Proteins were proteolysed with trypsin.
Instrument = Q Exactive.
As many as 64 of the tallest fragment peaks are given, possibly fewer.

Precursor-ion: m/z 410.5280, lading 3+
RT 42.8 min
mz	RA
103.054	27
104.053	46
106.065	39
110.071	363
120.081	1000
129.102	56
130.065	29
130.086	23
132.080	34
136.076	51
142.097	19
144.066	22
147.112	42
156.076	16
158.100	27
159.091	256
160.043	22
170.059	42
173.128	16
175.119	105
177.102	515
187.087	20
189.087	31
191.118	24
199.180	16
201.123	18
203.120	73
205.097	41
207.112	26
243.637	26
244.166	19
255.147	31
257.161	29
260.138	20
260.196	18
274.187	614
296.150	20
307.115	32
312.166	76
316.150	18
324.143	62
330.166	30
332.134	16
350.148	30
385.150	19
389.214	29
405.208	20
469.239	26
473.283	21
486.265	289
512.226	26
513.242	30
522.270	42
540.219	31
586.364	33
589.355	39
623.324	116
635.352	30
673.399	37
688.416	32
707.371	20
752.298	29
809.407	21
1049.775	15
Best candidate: GFDTWHPDVR
Estimated confidence: 0.99
Mods: none | Calculated monoisotopic mass: 1228.5625 Da | Precursor mass error: -0.3 ppm | Intensity explained: 75% | Backbone bonds with an ion: 7 of 9
Explained peaks: 175.119: y1; 274.187: y2; 389.214: y3; 486.265: y4; 243.637: y4^2; 623.324: y5; 312.166: y5^2; 809.407: y6; 405.208: y6^2; 513.242: y8^2; 205.097: b2; 257.161: y2-NH3; 469.239: y4-NH3; 187.087: b2-H2O; 177.102: a2; 296.150: int WH-CO; 324.143: int WH; 350.148: int HPD; 540.219: int DTWH; 110.071: Imm-H; 120.081: Imm-F; 159.091: Imm-W